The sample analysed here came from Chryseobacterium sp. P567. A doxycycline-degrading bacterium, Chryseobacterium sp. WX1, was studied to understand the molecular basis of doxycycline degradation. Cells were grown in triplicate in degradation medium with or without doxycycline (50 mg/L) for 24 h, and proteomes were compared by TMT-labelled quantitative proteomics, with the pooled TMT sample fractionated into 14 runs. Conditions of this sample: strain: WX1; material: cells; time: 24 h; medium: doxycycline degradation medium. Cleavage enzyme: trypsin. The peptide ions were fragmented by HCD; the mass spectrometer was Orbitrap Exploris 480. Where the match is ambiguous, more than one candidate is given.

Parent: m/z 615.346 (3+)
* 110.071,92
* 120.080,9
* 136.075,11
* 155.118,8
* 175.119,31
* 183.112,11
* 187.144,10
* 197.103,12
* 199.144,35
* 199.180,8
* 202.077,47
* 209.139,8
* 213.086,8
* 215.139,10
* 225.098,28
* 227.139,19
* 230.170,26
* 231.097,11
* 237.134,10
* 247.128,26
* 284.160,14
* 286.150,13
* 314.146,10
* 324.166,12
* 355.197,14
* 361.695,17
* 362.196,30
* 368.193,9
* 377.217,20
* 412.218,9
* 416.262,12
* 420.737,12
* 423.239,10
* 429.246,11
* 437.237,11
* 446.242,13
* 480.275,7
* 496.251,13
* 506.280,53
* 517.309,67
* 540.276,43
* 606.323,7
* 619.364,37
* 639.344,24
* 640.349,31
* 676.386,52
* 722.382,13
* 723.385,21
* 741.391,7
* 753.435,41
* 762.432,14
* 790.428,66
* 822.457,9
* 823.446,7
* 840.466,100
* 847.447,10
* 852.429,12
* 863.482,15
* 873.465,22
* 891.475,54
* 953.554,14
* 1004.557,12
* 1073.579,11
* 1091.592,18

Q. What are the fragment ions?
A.
840.466  y7
110.071  H immonium
517.309  y4
790.428  b5
891.475  b6
506.280  b2
676.386  b4
753.435  y6
619.364  b3
175.119  y1
225.098  internal SH
230.170  tag ion
873.465  b6-18
377.217  y6(2+)
1091.592  b8
863.482  a6
762.432  a5
953.554  y8
286.150  y2-17
197.103  internal SH-28
420.737  y7(2+)
416.262  y3
324.166  internal SHV
1004.557  b7
1073.579  b8-18
215.139  internal TI
237.134  internal HV
187.144  internal TI-28
120.080  F immonium
822.457  y7-18
209.139  internal HV-28
823.446  y7-17

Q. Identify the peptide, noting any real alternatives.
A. (tmt)-FEIGNTISHVTLQR (0.99)

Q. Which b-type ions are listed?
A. b2, b3, b4, b5, b6, b7 and b8.

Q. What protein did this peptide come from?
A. Uncharacterized protein (EG352_20255, A0AAD0YYY4, Chryseobacterium indologenes), residues 57 to 70 (shared; other genes: 4).

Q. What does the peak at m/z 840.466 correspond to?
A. m/z 840.466: y7, the last 7 residues (SHVTLQR), charge 1+.